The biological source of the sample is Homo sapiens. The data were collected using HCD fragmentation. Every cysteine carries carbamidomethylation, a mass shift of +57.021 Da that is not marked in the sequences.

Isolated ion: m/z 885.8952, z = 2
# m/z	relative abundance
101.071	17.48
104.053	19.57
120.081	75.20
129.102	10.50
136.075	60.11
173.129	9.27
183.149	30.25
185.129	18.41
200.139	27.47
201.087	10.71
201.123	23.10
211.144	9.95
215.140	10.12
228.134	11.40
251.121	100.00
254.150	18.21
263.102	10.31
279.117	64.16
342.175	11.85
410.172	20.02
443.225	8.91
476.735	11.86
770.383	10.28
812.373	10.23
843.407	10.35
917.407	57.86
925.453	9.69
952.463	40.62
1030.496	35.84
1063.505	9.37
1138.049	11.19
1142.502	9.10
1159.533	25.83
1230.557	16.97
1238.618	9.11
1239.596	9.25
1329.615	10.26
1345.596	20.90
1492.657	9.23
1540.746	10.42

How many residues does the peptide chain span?
It has 15 residues.

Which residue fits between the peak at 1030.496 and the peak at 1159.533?
Peak-to-peak difference 129.037; matches glutamate (E), residue mass 129.043.

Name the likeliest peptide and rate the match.
MFFDAELSQMQTHVS 99%

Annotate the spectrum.
251.121 a2; 120.081 imm. F; 279.117 b2; 917.407 y8; 1030.496 y9; 1159.533 y10; 201.123 internal LS; 1345.596 y12; 104.053 imm. M; 101.071 imm. Q; 1230.557 y11; 342.175 y3; 201.087 internal AE; 263.102 internal FD; 812.373 y7-H2O; 173.129 internal LS-CO; 1492.657 y13; 1142.502 y10-NH3; 443.225 y4

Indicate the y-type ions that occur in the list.
y3, y4, y8, y9, y10, y11, y12 and y13.

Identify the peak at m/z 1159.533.
That peak, m/z 1159.533, is y10: the last 10 residues (ELSQMQTHVS), charge 1+.

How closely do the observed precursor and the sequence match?
Theoretical m/z = 885.8949, thus error = +0.3 ppm.